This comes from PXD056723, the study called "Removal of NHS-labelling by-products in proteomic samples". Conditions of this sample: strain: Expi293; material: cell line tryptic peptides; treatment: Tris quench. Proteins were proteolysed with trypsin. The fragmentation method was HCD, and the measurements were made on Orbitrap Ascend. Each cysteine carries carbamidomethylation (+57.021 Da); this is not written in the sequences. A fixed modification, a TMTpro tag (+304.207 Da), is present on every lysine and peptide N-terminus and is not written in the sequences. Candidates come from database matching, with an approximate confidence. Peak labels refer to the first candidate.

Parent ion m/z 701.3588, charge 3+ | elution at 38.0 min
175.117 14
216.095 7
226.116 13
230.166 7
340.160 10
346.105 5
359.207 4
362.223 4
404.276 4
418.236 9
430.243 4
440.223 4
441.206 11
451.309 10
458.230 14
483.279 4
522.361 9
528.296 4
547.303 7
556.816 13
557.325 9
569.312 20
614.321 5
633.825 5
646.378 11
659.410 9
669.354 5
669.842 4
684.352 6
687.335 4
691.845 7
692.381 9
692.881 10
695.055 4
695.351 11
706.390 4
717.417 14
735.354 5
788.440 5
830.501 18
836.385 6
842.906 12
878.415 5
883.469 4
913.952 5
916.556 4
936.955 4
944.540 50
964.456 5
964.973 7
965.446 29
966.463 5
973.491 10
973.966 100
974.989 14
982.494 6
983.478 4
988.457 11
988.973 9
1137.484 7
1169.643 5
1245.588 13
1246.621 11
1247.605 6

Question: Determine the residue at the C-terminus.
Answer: R, that is, arginine.

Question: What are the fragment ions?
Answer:
| m/z | ion |
|---|---|
| 175.117 | y1 |
| 418.236 | y4 |
| 735.354 | y7 |
| 836.385 | y8 |
| 965.446 | y9 |
| 1137.484 | y11 |
| 404.276 | b1 |
| 362.223 | b3^2+ |
| 483.279 | b5^2+ |
| 569.312 | b7^2+ |
| 633.825 | b8^2+ |
| 684.352 | b9^2+ |
| 842.906 | b12^2+ |
| 878.415 | b13^2+ |
| 913.952 | b14^2+ |
| 964.456 | b15^2+ |
| 695.351 | prec-18^3+ |

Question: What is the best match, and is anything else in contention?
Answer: VYRIEGDETSTEAATR
Reliability: 0.99

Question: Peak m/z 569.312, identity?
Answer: m/z 569.312 represents b7^2+, namely the first 7 residues (VYRIEGD), charge 2+.